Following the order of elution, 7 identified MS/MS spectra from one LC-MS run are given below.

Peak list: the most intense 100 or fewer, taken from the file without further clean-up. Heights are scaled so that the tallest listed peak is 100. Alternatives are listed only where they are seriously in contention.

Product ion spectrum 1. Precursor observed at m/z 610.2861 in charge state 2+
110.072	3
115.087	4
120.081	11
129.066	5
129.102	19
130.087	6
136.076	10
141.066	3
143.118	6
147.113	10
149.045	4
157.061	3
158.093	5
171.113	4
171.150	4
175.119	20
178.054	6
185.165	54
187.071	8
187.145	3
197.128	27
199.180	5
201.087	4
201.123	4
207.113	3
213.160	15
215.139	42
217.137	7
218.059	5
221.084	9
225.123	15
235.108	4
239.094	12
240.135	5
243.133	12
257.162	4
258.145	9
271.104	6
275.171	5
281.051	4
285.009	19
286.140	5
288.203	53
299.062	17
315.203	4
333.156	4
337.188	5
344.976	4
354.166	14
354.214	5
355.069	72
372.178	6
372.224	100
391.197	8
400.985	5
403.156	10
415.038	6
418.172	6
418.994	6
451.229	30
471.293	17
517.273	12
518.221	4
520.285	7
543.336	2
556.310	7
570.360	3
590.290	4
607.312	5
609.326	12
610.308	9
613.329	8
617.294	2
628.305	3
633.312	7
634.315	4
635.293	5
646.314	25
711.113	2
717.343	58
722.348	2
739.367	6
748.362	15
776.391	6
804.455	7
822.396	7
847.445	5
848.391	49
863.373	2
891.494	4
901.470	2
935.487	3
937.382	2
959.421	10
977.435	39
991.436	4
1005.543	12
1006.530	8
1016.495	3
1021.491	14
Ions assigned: y1 +R (175.12), y2 +L (288.20), y4 +ND (517.27), y5 +E (646.31), y7 +MA (848.39), y8 +E (977.44), b2 +EL (243.13), b3 +E (372.18), y1-NH3 (158.09), y5-H2O (628.31), y8-H2O (959.42), b2-H2O (225.12), b3-H2O (354.17), a2 (215.14)
Peptide call: ELEMAENDLR - 99%
Likely interfering peptide: LVNSSFVVPQK, charge 2, m/z 609.35; its peaks: y1 (147.11), b2 (213.16), y2 (275.17), y3 (372.22), y4 (471.29), y5 (570.36), y8 (891.49)

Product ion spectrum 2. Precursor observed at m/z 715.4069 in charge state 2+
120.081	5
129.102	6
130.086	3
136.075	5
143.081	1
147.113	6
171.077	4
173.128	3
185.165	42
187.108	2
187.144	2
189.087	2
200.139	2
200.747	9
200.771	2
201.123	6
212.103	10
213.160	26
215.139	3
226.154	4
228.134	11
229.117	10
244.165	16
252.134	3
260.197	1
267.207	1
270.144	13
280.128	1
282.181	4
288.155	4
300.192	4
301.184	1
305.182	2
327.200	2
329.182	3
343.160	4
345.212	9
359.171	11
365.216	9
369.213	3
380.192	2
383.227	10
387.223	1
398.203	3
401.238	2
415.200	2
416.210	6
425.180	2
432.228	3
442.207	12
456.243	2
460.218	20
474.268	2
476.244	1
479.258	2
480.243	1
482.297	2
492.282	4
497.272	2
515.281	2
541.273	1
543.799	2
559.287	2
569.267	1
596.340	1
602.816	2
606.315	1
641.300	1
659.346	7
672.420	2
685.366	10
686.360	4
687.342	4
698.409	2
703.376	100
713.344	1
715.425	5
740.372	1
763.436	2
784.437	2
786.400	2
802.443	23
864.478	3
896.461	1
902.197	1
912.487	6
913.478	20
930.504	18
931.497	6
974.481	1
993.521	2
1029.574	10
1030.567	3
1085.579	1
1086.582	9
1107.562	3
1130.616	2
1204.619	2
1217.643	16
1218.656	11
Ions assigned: y1 +K (147.11), y2 +P (244.17), y3 +T (345.21), y4 +F (492.28), y6 +PN (703.38), y7 +V (802.44), y8 +Q (930.50), y9 +V (1029.57), y10 +T (1130.62), y11 +S (1217.64), b2 +IV (213.16), b3 +S (300.19), b4 +T (401.24), y1-H2O (129.10), y1-NH3 (130.09), y2-H2O (226.15), y3-H2O (327.20), y4-H2O (474.27), y6-H2O (685.37), y7-H2O (784.44), y8-H2O (912.49), y8-NH3 (913.48), b3-H2O (282.18), b4-H2O (383.23), b5-H2O (482.30), a2 (185.17), int. ST-H2O (171.08), int. TV-CO (173.13), int. VS (187.11), int. ST (189.09), int. VQ-CO (200.14), int. TV (201.12), int. PN (212.10), int. VQ (228.13), int. VST-H2O (270.14), int. VST (288.16), int. TVQ (329.18), int. PNF (359.17), int. VSTV (387.22), int. STVQ (416.21), int. PNFT (460.22), immonium F (120.08), y11+i (1218.66)
Peptide call: IVSTVQVPNFTPK - 99%

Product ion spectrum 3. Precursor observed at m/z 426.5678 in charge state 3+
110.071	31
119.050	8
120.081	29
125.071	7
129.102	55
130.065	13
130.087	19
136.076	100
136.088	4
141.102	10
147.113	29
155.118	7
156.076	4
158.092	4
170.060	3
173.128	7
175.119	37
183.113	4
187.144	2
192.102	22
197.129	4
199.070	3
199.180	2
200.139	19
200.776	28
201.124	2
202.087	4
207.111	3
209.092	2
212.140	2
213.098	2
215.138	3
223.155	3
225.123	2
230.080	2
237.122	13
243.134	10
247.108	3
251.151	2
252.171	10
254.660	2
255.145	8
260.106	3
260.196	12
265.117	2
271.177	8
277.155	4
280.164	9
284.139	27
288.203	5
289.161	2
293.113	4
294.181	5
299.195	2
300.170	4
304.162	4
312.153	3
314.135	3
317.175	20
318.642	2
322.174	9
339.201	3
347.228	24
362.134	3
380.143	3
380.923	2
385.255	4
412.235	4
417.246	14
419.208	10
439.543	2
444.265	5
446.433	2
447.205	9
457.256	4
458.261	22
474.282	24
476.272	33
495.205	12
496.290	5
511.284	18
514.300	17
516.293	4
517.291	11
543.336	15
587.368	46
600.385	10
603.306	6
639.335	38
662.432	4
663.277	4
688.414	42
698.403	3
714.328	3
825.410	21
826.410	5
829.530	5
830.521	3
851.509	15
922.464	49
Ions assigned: y1 +K (147.11), y2 +L (260.20), y3 +S (347.23), y4 +E (476.27), y5 +Y (639.34), y6 +W (825.41), y7 +P (922.46), y1-H2O (129.10), y1-NH3 (130.09), y4-H2O (458.26), b3-NH3 (339.20), a2 (200.14), int. YES-H2O (362.13), int. YES (380.14), int. KPW (412.24), int. PWY (447.21), int. PWYES (663.28), immonium Y (136.08), y6+i (826.41)
Peptide call: NIKPWYESLK - 99%

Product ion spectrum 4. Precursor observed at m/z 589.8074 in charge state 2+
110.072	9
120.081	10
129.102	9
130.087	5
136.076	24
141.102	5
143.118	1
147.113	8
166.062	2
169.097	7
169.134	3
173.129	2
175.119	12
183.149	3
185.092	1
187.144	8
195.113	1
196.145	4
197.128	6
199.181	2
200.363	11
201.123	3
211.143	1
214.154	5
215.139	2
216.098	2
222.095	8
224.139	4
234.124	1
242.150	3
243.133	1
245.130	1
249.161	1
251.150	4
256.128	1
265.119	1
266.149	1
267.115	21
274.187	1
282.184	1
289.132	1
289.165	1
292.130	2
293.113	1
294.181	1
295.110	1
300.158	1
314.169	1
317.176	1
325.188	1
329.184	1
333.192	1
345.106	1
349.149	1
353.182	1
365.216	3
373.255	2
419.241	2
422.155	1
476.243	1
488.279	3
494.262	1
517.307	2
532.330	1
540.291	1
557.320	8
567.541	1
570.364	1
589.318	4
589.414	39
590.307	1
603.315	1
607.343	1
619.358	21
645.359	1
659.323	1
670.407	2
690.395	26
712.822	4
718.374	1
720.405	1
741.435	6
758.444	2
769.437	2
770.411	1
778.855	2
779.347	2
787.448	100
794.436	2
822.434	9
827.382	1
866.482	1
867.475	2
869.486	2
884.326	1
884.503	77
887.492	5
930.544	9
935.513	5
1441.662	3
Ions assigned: y1 +R (175.12), y3 +LM (419.24), y4 +I (532.33), y5 +S (619.36), y6 +A (690.40), y7 +P (787.45), y8 +P (884.50), b2 +MY (295.11), y2-NH3 (289.13), y7-H2O (769.44), y8-H2O (866.48), y8-NH3 (867.48), a2 (267.12), int. PA-CO (141.10), int. PA (169.10), int. SI-CO (173.13), int. PP (195.11), int. SI (201.12), int. LM (245.13), int. PAS (256.13), int. PPA (266.15), int. PPAS (353.18), immonium Y (136.08)
Peptide call: MYPPASILMR - 99%

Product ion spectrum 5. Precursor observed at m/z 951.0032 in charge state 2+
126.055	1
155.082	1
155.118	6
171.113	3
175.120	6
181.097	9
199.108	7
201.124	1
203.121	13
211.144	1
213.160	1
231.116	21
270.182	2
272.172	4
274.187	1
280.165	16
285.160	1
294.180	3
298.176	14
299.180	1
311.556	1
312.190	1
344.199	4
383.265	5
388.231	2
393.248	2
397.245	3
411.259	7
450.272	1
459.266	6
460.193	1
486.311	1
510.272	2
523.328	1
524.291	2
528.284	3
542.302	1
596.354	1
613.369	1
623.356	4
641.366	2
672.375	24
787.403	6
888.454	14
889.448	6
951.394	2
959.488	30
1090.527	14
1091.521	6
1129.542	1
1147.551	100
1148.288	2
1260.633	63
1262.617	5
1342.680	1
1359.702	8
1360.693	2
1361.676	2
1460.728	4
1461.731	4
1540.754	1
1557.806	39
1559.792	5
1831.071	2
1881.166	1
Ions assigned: y1 +R (175.12), y2 +V (274.19), y3 +N (388.23), y4 +A (459.27), y6 +NV (672.38), y7 +D (787.40), y8 +T (888.45), y9 +A (959.49), y10 +M (1090.53), y11 +G (1147.55), y12 +L (1260.63), y13 +V (1359.70), y15 +PT (1557.81), b2 +VM (231.12), b3 +L (344.20), b5 +PT (542.30), b6 +V (641.37), y11-H2O (1129.54), y13-NH3 (1342.68), b5-H2O (524.29), b6-H2O (623.36), a2 (203.12), a6 (613.37), int. LG (171.11), int. PT-H2O (181.10), int. PT (199.11), int. TV (201.12), int. LP (211.14), int. VL (213.16), int. VLG (270.18), int. PTV-H2O (280.17), int. LPT-H2O (294.18), int. PTV (298.18), int. LPT (312.19), int. LPTV (411.26), int. PTV+i (299.18)
Peptide call: VMLPTVLGMATDNVANVR - 99%

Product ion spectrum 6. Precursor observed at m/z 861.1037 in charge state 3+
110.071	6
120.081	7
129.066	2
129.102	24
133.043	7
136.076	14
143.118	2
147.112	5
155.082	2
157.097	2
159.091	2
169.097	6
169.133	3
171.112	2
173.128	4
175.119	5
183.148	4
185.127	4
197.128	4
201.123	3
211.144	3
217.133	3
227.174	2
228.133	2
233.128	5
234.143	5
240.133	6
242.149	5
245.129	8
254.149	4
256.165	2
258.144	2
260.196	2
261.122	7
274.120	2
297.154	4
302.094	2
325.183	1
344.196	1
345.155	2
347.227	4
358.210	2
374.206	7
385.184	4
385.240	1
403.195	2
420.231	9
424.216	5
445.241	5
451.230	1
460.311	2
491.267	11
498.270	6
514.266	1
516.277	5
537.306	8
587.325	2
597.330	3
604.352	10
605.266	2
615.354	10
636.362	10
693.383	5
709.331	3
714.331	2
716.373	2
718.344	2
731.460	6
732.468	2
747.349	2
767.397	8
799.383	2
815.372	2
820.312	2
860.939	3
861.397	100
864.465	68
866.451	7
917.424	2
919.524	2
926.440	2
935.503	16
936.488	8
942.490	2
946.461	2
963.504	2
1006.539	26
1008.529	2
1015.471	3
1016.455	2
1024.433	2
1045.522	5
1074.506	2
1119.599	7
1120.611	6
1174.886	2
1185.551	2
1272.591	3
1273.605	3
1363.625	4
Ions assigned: y1 +K (147.11), y2 +L (260.20), y3 +C(cam) (420.23), y4 +A (491.27), y5 +L (604.35), y6 +Y (767.40), y7 +P (864.47), y8 +A (935.50), y9 +A (1006.54), b3 +VSA (258.14), b6 +PFI (615.35), b12 (1363.63), y1-H2O (129.10), y3-NH3 (403.20), y5-NH3 (587.33), y7-NH3^2 (424.22), b2-H2O (169.10), b3-H2O (240.13), b6-H2O (597.33), int. LA (185.13), int. PF-CO (217.13), int. PY-CO (233.13), int. PF (245.13), int. LAA (256.17), int. PY (261.12), int. C(cam)L (274.12), int. PFI (358.21), int. PYL (374.21), immonium F (120.08), immonium C(cam) (133.04), immonium Y (136.08)
Peptide call: VSAPFITQETEC(cam)VLAAPYLAC(cam)LK - 99%

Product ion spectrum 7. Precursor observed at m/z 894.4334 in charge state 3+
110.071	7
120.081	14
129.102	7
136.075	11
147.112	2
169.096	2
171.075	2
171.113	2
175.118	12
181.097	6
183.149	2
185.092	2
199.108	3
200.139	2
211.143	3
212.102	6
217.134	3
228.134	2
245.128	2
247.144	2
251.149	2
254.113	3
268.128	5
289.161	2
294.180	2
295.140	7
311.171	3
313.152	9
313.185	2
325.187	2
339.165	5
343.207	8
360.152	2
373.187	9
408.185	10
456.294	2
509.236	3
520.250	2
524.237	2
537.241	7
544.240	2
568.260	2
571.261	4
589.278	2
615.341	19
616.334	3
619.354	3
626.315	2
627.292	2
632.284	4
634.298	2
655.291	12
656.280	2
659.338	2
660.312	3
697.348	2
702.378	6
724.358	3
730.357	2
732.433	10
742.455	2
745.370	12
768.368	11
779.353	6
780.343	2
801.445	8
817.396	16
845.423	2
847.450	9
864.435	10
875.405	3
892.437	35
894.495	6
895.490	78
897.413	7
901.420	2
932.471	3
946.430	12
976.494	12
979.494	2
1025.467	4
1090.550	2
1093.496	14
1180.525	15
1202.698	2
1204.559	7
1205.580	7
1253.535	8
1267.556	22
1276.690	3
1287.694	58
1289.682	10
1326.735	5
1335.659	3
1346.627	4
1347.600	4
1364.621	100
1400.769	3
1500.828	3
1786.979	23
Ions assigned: y1 +R (175.12), y5 (615.34), y6 +D (730.36), y7 +S (817.40), y8 +E (946.43), y9 +F (1093.50), y10 +S (1180.53), y11 +S (1267.56), y11^2 (634.30), y12 +P (1364.62), b2 +FP (245.13), b4 +FQ (520.25), b6 +C(cam)V (779.35), b7 +L (892.44), b9 +PT (1090.55), b10 +N (1204.56), y12-H2O (1346.63), y12-NH3 (1347.60), b7-NH3 (875.41), a2 (217.13), int. PT-CO (171.11), int. PT-H2O (181.10), int. LP-CO (183.15), int. PS (185.09), int. PT (199.11), int. NL-CO (200.14), int. LP (211.14), int. NL (228.13), int. PTN-H2O (295.14), int. PTN (313.15), int. NLP (325.19), int. PFQ (373.19), int. PFQC(cam)V (632.28), int. PFQC(cam)VL (745.37), immonium H (110.07), immonium F (120.08)
Peptide call: FPFQC(cam)VLPTNLPSSFESDFGHVR - 99%

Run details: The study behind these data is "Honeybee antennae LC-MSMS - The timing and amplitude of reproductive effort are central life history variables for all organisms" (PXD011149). The sample under study is from Apis mellifera. Protease used: trypsin. Tandem mass spectra were obtained on Q Exactive.